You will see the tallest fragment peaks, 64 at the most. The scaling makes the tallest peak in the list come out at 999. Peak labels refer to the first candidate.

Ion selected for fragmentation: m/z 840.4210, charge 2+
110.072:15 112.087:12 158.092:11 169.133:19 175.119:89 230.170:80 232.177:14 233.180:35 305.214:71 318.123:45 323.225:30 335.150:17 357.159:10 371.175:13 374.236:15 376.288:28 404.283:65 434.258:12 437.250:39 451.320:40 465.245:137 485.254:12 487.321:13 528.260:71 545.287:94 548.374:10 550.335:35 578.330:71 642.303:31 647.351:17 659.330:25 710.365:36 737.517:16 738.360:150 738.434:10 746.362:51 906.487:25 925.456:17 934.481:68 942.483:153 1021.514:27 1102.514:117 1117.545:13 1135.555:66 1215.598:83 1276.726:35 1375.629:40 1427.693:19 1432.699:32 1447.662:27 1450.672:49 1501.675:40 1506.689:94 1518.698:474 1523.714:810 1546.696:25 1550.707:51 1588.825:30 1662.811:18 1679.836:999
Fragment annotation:
* 175.119 = y1 +R
* 335.150 = y2 +C[Carbamidomethyl]
* 545.287 = y4 +PL
* 659.330 = y5 +N
* 746.362 = y6 +S
* 942.483 = y8 +PV
* 1102.514 = y9 +C[Carbamidomethyl]
* 1215.598 = y10 +I
* 465.245 = b1 +[TMTpro]-C[Carbamidomethyl]
* 578.330 = b2 +I
* 738.360 = b3 +C[Carbamidomethyl]
* 934.481 = b5 +PV
* 1021.514 = b6 +S
* 1135.555 = b7 +N
* 158.092 = y1-17
* 318.123 = y2-17
* 528.260 = y4-17
* 642.303 = y5-17
* 925.456 = y8-17
* 1117.545 = b7-18
* 437.250 = a1
* 550.335 = a2
* 710.365 = a3
* 906.487 = a5
* 1679.836 = p
* 357.159 = int(C[Carbamidomethyl]PV)
* 371.175 = int(IC[Carbamidomethyl]P)
* 112.087 = imm R-17
* 305.214 = tag ion
Proposed peptide: [TMTpro]-C[Carbamidomethyl]IC[Carbamidomethyl]PVSNPLC[Carbamidomethyl]R
Match probability: 99%
Chemical formula: C63[13C]7H119N19[15N]2O20S3 | Mass error: -0.2 ppm | Matched intensity: 54% | Bond coverage: 8 of 10 | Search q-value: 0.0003 | Organism: Python bivittatus

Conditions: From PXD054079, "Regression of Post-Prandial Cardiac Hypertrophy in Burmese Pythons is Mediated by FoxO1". The sample originates from Python bivittatus. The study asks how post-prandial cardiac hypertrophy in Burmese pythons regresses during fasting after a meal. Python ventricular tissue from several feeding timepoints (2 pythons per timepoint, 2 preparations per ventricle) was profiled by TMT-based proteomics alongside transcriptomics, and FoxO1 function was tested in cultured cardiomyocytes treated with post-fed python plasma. Digested with trypsin. Source instrument: Q Exactive HF-X. Processing: isotope clusters collapsed and converted to charge 1; other peaks left as measured.